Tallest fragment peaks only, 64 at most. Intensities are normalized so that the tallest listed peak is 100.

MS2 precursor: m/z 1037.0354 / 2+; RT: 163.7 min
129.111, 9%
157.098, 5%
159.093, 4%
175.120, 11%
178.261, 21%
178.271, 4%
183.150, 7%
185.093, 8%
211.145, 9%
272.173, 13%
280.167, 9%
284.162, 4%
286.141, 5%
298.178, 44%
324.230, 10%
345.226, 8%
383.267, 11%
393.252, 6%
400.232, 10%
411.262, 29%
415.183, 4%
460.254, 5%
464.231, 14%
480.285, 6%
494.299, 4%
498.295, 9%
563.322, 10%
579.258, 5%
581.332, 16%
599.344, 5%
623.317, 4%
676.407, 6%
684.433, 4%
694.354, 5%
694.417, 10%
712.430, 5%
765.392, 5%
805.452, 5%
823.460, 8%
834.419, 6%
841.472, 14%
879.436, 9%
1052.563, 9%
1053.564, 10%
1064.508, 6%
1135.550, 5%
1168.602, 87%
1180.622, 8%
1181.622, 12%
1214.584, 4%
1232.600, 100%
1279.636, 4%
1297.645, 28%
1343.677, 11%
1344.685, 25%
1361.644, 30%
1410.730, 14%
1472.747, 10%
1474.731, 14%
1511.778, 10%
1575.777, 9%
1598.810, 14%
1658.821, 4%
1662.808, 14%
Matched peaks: y1 +R at 175.120; y4 +AAM[Oxidation] at 464.231; y5 +D at 579.258; y8 +AAI at 834.419; y10 +TE at 1064.508; y11 +A at 1135.550; y12 +P at 1232.600; y13 +E at 1361.644; y14 +L at 1474.731; y15 +T at 1575.777; y16 +S at 1662.808; b2 +SP at 185.093; b3 +L at 298.178; b4 +L at 411.262; b5 +S at 498.295; b6 +T at 599.344; b7 +L at 712.430; b8 +E at 841.472; y4-CH4SO at 400.232; y12-CH4SO at 1168.602; y12-H2O at 1214.584; y13-CH4SO at 1297.645; y14-CH4SO at 1410.730; y15-CH4SO at 1511.778; y16-CH4SO at 1598.810; b3-H2O at 280.167; b4-H2O at 393.252; b5-H2O at 480.285; b6-H2O at 581.332; b7-H2O at 694.417; b8-H2O at 823.460; a2 at 157.098; a4 at 383.267; a7 at 684.433; PL-CO internal at 183.150; PL internal at 211.145; PLL internal at 324.230
Likeliest peptide: SPLLSTLEPATEAAIDAAM[Oxidation]R (prob. 0.99)
Modified residues: oxidation on M19; Theoretical neutral mass: 2072.0460 Da; Share of listed intensity explained: 73%; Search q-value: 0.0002; Taxon: Rhizobium etli; Order not fixed by the main ion series: S1-P2, T11-E12, A13-I15, A17-M19

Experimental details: The sample comes from Rhizobium etli CFN 42. Sample details: strain: CFN42; material: bacteroids from root nodules; setting: symbiosis with Phaseolus vulgaris; time: 18 days post-inoculation. Cleavage enzyme: trypsin. Instrument used: LTQ. Fragmentation used: HCD.